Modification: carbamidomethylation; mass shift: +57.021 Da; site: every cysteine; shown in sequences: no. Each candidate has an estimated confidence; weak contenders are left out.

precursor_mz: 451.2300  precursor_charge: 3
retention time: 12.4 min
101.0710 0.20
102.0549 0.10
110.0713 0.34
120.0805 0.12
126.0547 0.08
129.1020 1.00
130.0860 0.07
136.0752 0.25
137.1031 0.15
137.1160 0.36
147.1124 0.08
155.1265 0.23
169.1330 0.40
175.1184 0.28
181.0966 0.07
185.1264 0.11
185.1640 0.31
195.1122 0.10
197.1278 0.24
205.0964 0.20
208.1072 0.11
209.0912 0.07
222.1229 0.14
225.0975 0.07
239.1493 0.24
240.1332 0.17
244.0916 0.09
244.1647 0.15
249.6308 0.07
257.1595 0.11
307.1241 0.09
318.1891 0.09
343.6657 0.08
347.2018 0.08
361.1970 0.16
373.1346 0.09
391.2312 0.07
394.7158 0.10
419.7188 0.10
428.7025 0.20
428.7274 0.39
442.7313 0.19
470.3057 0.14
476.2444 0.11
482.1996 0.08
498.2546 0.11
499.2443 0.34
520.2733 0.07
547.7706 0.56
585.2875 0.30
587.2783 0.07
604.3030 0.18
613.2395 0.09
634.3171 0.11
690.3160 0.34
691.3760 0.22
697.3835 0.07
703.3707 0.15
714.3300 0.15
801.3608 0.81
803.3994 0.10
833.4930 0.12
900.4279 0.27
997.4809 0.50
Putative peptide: KQPPVSESHWR picked at isotope +1
Probability correct: 0.85
Modified residues: none; Formula: C60H91N19O17; Calculated monoisotopic mass: 1349.6840 Da; Backbone bonds with an ion: 9 of 10; Protein's organism: Homo sapiens; Order not fixed by the main ion series: K1-Q2
Peak assignments:
101.0710 0.20 [imm Q]
102.0549 0.10 [imm E]
110.0713 0.34 [imm H]
120.0805 0.12 [b2-H2O²⁺]
126.0547 0.08 [none]
129.1020 1.00 [none]
130.0860 0.07 [none]
136.0752 0.25 [none]
137.1031 0.15 [none]
137.1160 0.36 [none]
147.1124 0.08 [none]
155.1265 0.23 [none]
169.1330 0.40 [none]
175.1184 0.28 [y1]
181.0966 0.07 [none]
185.1264 0.11 [none]
185.1640 0.31 [none]
195.1122 0.10 [none]
197.1278 0.24 [none]
205.0964 0.20 [none]
208.1072 0.11 [none]
209.0912 0.07 [none]
222.1229 0.14 [none]
225.0975 0.07 [none]
239.1493 0.24 [b2-H2O]
240.1332 0.17 [b2-NH3]
244.0916 0.09 [none]
244.1647 0.15 [none]
249.6308 0.07 [y3²⁺]
257.1595 0.11 [b2]
307.1241 0.09 [none]
318.1891 0.09 [none]
343.6657 0.08 [none]
347.2018 0.08 [none]
361.1970 0.16 [y2]
373.1346 0.09 [none]
391.2312 0.07 [none]
394.7158 0.10 [none]
419.7188 0.10 [none]
428.7025 0.20 [none]
428.7274 0.39 [none]
442.7313 0.19 [none]
470.3057 0.14 [none]
476.2444 0.11 [none]
482.1996 0.08 [none]
498.2546 0.11 [y3]
499.2443 0.34 [y8²⁺]
520.2733 0.07 [none]
547.7706 0.56 [y9²⁺]
585.2875 0.30 [y4]
587.2783 0.07 [none]
604.3030 0.18 [none]
613.2395 0.09 [none]
634.3171 0.11 [none]
690.3160 0.34 [none]
691.3760 0.22 [none]
697.3835 0.07 [none]
703.3707 0.15 [none]
714.3300 0.15 [y5]
801.3608 0.81 [y6]
803.3994 0.10 [none]
833.4930 0.12 [none]
900.4279 0.27 [y7]
997.4809 0.50 [y8]

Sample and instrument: Origin (species): Homo sapiens. Enzyme: trypsin. The spectra were recorded with HCD fragmentation.